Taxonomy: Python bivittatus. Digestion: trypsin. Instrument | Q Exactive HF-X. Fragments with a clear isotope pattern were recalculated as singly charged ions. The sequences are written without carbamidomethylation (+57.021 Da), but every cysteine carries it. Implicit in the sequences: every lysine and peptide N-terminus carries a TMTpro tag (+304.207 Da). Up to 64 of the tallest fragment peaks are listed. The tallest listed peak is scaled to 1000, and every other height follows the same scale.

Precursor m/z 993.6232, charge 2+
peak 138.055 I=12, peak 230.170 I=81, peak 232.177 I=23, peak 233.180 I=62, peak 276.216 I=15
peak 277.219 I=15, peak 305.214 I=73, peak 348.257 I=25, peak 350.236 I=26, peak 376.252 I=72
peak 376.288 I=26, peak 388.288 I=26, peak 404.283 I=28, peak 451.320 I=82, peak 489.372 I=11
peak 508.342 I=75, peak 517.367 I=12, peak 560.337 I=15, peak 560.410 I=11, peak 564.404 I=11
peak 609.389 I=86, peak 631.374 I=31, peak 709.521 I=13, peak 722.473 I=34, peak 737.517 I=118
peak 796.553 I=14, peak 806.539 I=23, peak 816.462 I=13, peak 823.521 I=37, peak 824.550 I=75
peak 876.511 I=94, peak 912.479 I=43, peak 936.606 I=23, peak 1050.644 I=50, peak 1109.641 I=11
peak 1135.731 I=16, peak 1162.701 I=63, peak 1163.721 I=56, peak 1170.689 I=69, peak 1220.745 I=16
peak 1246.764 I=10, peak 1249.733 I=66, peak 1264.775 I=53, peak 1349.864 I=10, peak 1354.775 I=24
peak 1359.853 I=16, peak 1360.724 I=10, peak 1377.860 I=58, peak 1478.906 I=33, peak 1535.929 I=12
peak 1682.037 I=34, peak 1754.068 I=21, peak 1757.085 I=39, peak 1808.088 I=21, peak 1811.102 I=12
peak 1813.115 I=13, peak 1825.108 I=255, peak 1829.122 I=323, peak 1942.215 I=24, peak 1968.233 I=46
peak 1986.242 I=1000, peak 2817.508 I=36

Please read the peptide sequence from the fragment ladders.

Precursor m/z 993.6232 at 2+ works out to 1985.232 Da neutral mass.

y-ion series, C-terminus onward, starting at 19.018 (water plus a proton):
y1 451.320: +432.302 = K(+304.21)
y2 508.342: +57.022 = G
y3 609.389: +101.047 = T
y4 722.473: +113.084 = L/I
y5 823.521: +101.048 = T
y6 936.606: +113.085 = L/I
y8 1162.701: +226.095 = a gap (could be E + P, in either order)
y9 1249.733: +87.032 = S
Subtract the last y ion from the whole peptide (MH+): 736.51 = K(+304.21) with the terminal +304.21

b ions in order from the N-terminus, measured from a proton (1.007):
b1 737.517: +736.510 = K(+304.21) with the terminal +304.21
b2 824.550: +87.033 = S
b4 1050.644: +226.094 = a gap (could be E + P, in either order)
b5 1163.721: +113.077 = L/I
b6 1264.775: +101.054 = T
b7 1377.860: +113.085 = L/I
b8 1478.906: +101.046 = T
b9 1535.929: +57.023 = G
(MH+ - H2O) less the final b ion: 432.30 = K(+304.21)

What the steps support is KS[226.094 Da]LTLTGK; they leave the rest open. L = Leu or Ile.

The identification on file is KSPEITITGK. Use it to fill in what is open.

226.094: PE, 226.095 by calculation
Calculated mass 1985.234 Da; observed 1985.232 Da.

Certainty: almost certain, 99%
Labelled peaks: 1986.24 = p, 737.52 = b1, 609.39 = y3, 451.32 = y1, 824.55 = b2, 508.34 = y2, 305.21 = tag ion, 1249.73 = y9, 1162.70 = y8, 1377.86 = b7, 1163.72 = b5, 1264.78 = b6, 1050.64 = b4, 823.52 = y5, 722.47 = y4, 1478.91 = b8, 936.61 = y6, 806.54 = b2-H2O, 1359.85 = b7-H2O, 1135.73 = a5, 796.55 = a2, 709.52 = a1, 1535.93 = b9, 1246.76 = b6-H2O, 1349.86 = a7